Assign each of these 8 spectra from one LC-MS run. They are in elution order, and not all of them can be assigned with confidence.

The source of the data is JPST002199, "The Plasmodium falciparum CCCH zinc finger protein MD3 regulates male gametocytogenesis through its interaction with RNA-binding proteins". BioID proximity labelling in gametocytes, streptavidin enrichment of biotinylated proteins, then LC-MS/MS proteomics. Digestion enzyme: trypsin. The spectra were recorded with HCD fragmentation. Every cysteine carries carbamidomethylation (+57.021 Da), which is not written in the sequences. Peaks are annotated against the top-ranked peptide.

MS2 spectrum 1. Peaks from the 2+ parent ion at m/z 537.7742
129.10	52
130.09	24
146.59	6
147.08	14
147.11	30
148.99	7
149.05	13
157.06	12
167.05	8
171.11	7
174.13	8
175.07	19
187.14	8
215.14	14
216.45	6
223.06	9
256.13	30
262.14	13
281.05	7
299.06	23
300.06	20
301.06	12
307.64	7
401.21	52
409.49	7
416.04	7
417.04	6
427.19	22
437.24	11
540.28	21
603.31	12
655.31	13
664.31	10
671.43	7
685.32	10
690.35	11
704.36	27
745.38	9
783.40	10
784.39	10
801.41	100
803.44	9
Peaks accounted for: 147.11 = y1, 262.14 = y2, 603.31 = y5, 704.36 = y6, 801.41 = y7, 401.21 = y7^2+, 175.07 = b2, 129.10 = y1-18, 130.09 = y1-17, 783.40 = y7-18, 784.39 = y7-17, 157.06 = b2-18, 256.13 = b3-18, 147.08 = a2, 427.19 = PTNN internal, 540.28 = PTNNI internal, 655.31 = PTNNID internal
Possible sequences:
  SSVPTNNIDK, 98%

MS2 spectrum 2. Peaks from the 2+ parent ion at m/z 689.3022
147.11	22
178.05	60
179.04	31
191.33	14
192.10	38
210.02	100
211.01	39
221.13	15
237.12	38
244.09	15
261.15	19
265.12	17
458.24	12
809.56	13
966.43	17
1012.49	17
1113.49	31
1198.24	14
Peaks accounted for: 147.11 = y1, 261.15 = y2, 966.43 = y8, 1113.49 = y9, 265.12 = b2, 237.12 = a2
Possible sequences:
  YTFDECTSINK, 90%

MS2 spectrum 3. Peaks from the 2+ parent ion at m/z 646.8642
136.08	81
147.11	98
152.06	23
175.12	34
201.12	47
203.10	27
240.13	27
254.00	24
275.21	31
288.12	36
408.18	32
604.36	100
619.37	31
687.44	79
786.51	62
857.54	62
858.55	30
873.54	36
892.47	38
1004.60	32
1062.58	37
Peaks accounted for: 147.11 = y1, 275.21 = y2, 687.44 = y6, 786.51 = y7, 857.54 = y8, 1004.60 = y9
Possible sequences:
  SSNFAVLAVEKK, 95%

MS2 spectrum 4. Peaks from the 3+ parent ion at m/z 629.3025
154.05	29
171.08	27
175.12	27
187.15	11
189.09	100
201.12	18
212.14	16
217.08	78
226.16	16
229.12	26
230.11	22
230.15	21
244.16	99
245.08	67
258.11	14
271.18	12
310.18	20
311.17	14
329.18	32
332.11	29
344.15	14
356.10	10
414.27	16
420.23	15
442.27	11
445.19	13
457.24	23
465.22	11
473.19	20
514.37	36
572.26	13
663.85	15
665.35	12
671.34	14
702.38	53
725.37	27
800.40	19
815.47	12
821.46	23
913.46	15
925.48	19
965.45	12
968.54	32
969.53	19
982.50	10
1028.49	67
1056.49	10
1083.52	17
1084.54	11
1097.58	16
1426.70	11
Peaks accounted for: 244.16 = y2, 414.27 = y4, 821.46 = y8, 968.54 = y9, 1097.58 = y10, 663.85 = y12^2+, 217.08 = b2, 332.11 = b3, 226.16 = y2-18, 189.09 = a2, 311.17 = VTQ-18 internal, 329.18 = VTQ internal, 344.15 = DEV internal, 473.19 = EDEV internal
Possible sequences:
  SEDEVTQEFGVNHGIPK, 99%

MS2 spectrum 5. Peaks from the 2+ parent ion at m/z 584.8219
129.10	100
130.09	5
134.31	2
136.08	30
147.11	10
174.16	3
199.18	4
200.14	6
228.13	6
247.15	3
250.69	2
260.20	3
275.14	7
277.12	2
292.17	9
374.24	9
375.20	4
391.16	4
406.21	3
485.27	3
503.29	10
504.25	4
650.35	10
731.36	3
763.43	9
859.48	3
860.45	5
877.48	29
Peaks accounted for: 147.11 = y1, 260.20 = y2, 374.24 = y3, 503.29 = y4, 650.35 = y5, 763.43 = y6, 877.48 = y7, 292.17 = b2, 406.21 = b3, 129.10 = y1-18, 130.09 = y1-17, 485.27 = y4-18, 860.45 = y7-17, 275.14 = b2-17, 200.14 = NL-28 internal, 228.13 = NL internal, 277.12 = FE internal, 375.20 = NLF internal, 391.16 = FEN internal, 504.25 = NLFE internal, 136.08 = immonium Y
Possible sequences:
  YKNLFENLK, 99%

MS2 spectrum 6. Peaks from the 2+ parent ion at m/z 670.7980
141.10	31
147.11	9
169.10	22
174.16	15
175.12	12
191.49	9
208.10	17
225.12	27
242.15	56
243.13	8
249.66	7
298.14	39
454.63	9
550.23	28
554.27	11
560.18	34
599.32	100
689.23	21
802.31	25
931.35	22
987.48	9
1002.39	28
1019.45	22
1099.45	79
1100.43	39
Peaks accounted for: no ion series assigned
Possible sequences: no peptide assigned

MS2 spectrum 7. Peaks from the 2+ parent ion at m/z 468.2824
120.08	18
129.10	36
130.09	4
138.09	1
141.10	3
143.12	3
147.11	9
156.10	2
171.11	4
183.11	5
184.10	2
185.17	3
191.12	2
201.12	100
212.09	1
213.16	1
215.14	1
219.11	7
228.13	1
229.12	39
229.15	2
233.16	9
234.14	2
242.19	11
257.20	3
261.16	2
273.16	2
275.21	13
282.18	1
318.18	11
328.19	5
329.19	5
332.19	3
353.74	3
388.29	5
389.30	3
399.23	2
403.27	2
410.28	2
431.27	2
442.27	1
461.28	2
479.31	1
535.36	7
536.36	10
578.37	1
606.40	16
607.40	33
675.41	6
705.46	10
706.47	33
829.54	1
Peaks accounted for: no ion series assigned
Possible sequences: no peptide assigned
Some peaks fit a peptide that may have been co-isolated: DLVAFLKK [z=2] - 147.11 = y1, 229.12 = b2, 275.21 = y2, 328.19 = b3, 388.29 = y3, 399.23 = b4, 535.36 = y4, 606.40 = y5, 705.46 = y6

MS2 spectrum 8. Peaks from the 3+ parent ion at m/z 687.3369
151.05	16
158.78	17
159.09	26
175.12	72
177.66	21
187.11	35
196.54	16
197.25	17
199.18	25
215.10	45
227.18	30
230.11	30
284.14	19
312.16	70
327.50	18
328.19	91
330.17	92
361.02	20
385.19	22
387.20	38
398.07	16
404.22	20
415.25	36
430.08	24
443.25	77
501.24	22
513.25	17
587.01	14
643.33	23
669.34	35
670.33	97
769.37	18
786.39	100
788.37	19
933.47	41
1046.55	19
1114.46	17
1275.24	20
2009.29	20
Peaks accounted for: no ion series assigned
Possible sequences: no confident match